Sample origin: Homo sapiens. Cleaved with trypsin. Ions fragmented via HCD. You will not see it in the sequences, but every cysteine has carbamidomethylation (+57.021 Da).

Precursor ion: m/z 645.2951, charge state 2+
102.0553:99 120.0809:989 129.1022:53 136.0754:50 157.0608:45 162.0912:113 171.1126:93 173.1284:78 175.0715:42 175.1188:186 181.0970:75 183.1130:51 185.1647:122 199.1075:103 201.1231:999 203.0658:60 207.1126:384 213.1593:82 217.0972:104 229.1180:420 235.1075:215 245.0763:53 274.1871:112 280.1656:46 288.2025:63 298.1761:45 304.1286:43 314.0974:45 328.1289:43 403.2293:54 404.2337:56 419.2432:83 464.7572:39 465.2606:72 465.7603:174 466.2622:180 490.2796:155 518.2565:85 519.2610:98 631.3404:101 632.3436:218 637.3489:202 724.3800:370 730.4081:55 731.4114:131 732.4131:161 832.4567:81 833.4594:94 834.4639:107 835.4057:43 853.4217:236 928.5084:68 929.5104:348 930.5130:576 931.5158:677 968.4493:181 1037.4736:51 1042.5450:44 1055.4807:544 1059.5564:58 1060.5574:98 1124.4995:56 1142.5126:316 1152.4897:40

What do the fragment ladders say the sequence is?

The neutral mass calculated from the precursor m/z 645.2951 and charge 2+ is 1288.576 Da.

y series, read from the C-terminus, beginning at water plus a proton (19.018):
y1 175.1188: +156.1010 = R
y2 288.2025: +113.0837 = L/I
y3 419.2432: +131.0407 = M
y4 490.2796: +71.0364 = A
y5 637.3489: +147.0693 = F
y6 724.3800: +87.0311 = S
y7 853.4217: +129.0417 = E
y8 968.4493: +115.0276 = D
y9 1055.4807: +87.0314 = S
y10 1142.5126: +87.0319 = S
The last y ion falls 147.07 short of MH+, which corresponds to F

The spectrum is assigned to FSSDESFAMIR, calculated mass 1288.576 Da. Telling L from I takes more than these masses.

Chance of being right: 99%
Assigned peaks:
mz,ion
175.12,y(1) +R
288.20,y(2) +I
419.24,y(3) +M
490.28,y(4) +A
637.35,y(5) +F
724.38,y(6) +S
853.42,y(7) +E
968.45,y(8) +D
1055.48,y(9) +S
1142.51,y(10) +S
235.11,b(2) +FS
835.41,y(7)-H2O
1037.47,y(9)-H2O
1124.50,y(10)-H2O
217.10,b(2)-H2O
304.13,b(3)-H2O
207.11,a(2)
102.06,Imm-E
120.08,Imm-F